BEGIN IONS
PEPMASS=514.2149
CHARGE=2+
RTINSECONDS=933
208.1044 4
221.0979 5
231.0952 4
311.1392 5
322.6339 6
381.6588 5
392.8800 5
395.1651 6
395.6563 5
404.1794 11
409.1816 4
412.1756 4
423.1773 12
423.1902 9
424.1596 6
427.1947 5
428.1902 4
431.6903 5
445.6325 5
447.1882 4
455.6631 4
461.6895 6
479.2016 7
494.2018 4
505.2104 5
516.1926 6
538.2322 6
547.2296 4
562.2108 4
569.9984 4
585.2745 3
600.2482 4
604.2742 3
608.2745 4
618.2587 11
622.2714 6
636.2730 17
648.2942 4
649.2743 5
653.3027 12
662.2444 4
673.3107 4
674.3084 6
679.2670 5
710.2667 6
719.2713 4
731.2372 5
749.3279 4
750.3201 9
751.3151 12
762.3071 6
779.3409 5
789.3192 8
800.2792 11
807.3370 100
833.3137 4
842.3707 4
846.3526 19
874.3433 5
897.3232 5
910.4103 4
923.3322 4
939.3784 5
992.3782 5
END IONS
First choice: unidentified
Precursor neutral mass: 1026.415 Da

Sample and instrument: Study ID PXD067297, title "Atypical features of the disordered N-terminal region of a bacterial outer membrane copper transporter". The sample comes from Caulobacter vibrioides NA1000. The sample: strain: NA1000; medium: PYE. Protease: trypsin. Mass spectrometer used: timsTOF Pro.